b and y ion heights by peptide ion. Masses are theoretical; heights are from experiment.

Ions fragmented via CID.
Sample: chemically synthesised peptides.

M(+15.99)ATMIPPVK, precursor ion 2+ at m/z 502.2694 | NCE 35
'147.113' '11' (y1), '219.080' '243' (b2), '246.181' '3' (y2), '277.189' '3' (y5²⁺), '320.127' '74' (b3), '342.709' '3' (y6²⁺), '343.234' '39' (y3), '393.233' '15' (y7²⁺), '440.287' '999' (y4), '451.168' '75' (b4)
'553.371' '180' (y5), '564.252' '512' (b5), '661.305' '26' (b6), '684.411' '296' (y6), '758.358' '7' (b7), '785.459' '403' (y7), '856.496' '32' (y8), '857.426' '133' (b8)

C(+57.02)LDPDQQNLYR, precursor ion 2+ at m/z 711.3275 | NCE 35
'274.122' '153' (b2), '338.182' '106' (y2), '347.188' '3' (y5²⁺), '389.149' '426' (b3), '411.217' '15' (y6²⁺), '451.266' '57' (y3), '486.202' '11' (b4), '517.257' '262' (y8²⁺), '565.309' '127' (y4), '574.770' '198' (y9²⁺)
'601.229' '71' (b5), '631.312' '53' (y10²⁺), '693.368' '692' (y5), '729.287' '59' (b6), '821.426' '117' (y6), '857.346' '47' (b7), '936.453' '24' (y7), '971.389' '40' (b8), '1033.506' '999' (y8), '1084.473' '49' (b9)
'1148.533' '382' (y9), '1247.536' '35' (b10)

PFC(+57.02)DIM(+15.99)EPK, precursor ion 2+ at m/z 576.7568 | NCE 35
'244.166' '128' (y2), '245.128' '192' (b2), '373.208' '27' (y3), '405.159' '123' (b3), '454.696' '50' (y7²⁺), '520.186' '270' (b4), '520.244' '270' (y4), '528.230' '120' (y8²⁺), '633.270' '229' (b5), '633.328' '229' (y5)
'748.355' '287' (y6), '780.305' '41' (b6), '908.385' '999' (y7), '909.348' '439' (b7), '1006.401' '5' (b8), '1055.454' '177' (y8)

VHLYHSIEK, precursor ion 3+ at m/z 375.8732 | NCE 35
'119.071' '2' (b2²⁺), '147.113' '87' (y1), '237.135' '578' (b2), '257.145' '2' (b4²⁺), '276.155' '61' (y2), '307.169' '100' (y5²⁺), '325.674' '472' (b5²⁺), '350.219' '82' (b3), '369.190' '90' (b6²⁺), '388.701' '196' (y6²⁺)
'389.239' '196' (y3), '425.732' '70' (b7²⁺), '445.243' '999' (y7²⁺), '476.271' '498' (y4), '490.253' '401' (b8²⁺), '513.282' '31' (b4), '513.772' '725' (y8²⁺), '613.330' '117' (y5), '650.341' '15' (b5), '737.373' '13' (b6)
'776.394' '39' (y6), '850.457' '5' (b7), '889.478' '6' (y7), '979.500' '2' (b8)

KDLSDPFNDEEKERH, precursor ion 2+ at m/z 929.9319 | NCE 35
'312.178' '18' (y2), '357.213' '18' (b3), '402.200' '1' (b7²⁺), '441.220' '18' (y3), '444.245' '11' (b4), '459.222' '1' (b8²⁺), '528.739' '4' (y8²⁺), '559.272' '483' (b5), '569.315' '60' (y4), '581.257' '1' (b10²⁺)
'602.273' '4' (y9²⁺), '645.778' '1' (b11²⁺), '650.799' '209' (y10²⁺), '656.325' '2' (b6), '698.358' '43' (y5), '708.313' '16' (y11²⁺), '751.829' '23' (y12²⁺), '774.347' '2' (b13²⁺), '803.393' '19' (b7), '808.371' '339' (y13²⁺)
'827.401' '179' (y6), '852.397' '262' (b14²⁺), '865.884' '159' (y14²⁺), '917.436' '9' (b8), '942.428' '33' (y7), '1032.463' '125' (b9), '1056.470' '34' (y8), '1161.506' '21' (b10), '1203.539' '13' (y9), '1290.548' '39' (b11)
'1300.592' '999' (y10), '1415.619' '28' (y11), '1418.643' '17' (b12), '1502.651' '16' (y12), '1547.686' '21' (b13), '1615.735' '8' (y13), '1703.787' '10' (b14), '1730.762' '3' (y14)

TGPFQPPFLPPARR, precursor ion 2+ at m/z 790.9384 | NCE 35
'256.129' '35' (b3), '331.220' '73' (y2), '402.257' '105' (y3), '403.198' '135' (b4), '477.288' '91' (y8²⁺), '499.310' '82' (y4), '525.814' '999' (y9²⁺), '531.256' '207' (b5), '589.843' '75' (y10²⁺), '596.363' '568' (y5)
'628.309' '173' (b6), '663.378' '121' (y11²⁺), '709.447' '190' (y6), '711.904' '626' (y12²⁺), '725.362' '113' (b7), '740.415' '276' (y13²⁺), '856.515' '94' (y7), '872.430' '136' (b8), '953.568' '269' (y8), '985.514' '439' (b9)
'1050.621' '984' (y9), '1082.567' '77' (b10), '1178.679' '69' (y10), '1179.620' '53' (b11), '1250.657' '23' (b12), '1325.748' '22' (y11), '1406.758' '527' (b13), '1422.800' '9' (y12)

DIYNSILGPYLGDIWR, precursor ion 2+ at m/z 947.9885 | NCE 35
'361.198' '34' (y2), '392.182' '6' (b3), '474.282' '42' (y3), '506.225' '10' (b4), '538.780' '5' (y9²⁺), '589.309' '32' (y4), '593.257' '33' (b5), '595.322' '7' (y10²⁺), '646.331' '201' (y5), '695.380' '11' (y12²⁺)
'706.341' '113' (b6), '752.401' '43' (y13²⁺), '759.415' '51' (y6), '819.425' '251' (b7), '833.933' '80' (y14²⁺), '876.446' '117' (b8), '922.478' '45' (y7), '1019.531' '401' (y8), '1076.552' '999' (y9), '1136.562' '37' (b10)
'1189.636' '489' (y10), '1249.646' '81' (b11), '1302.720' '47' (y11), '1306.668' '14' (b12), '1389.753' '31' (y12), '1421.695' '8' (b13), '1503.795' '26' (y13), '1534.779' '45' (b14), '1666.859' '7' (y14), '1720.858' '32' (b15)

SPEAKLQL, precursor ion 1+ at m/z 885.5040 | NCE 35
'260.160' '2' (y2), '314.135' '67' (b3), '373.245' '18' (y3), '385.172' '186' (b4), '501.340' '107' (y4), '513.267' '429' (b5), '572.377' '285' (y5), '626.351' '999' (b6), '701.419' '87' (y6), '754.409' '994' (b7)
'798.472' '14' (y7)